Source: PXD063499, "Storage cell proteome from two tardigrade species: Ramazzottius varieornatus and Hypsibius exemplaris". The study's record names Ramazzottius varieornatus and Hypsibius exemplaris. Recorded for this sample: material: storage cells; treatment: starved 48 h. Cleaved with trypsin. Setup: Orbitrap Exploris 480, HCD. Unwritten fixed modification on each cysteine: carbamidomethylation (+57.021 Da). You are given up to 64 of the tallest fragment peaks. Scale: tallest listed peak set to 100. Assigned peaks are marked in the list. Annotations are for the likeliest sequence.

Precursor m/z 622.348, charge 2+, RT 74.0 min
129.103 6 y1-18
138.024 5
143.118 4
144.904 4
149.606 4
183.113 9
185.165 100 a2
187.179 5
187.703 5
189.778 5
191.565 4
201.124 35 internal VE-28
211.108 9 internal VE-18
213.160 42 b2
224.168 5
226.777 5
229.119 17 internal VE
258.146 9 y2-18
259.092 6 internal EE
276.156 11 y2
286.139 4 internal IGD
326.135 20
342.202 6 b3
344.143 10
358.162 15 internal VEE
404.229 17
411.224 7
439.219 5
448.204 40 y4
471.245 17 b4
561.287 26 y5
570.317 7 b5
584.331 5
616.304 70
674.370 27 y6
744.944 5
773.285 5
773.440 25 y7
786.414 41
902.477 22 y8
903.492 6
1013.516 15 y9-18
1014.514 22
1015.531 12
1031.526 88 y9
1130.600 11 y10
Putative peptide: LVEEVLIGDEK [high]
Mods: none
Elemental formula: C55H94N12O20
Monoisotopic mass: 1242.6707 Da
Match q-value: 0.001
Precursor neutral mass: 1242.681 Da
Order taken from the database: G8-D9, E10-K11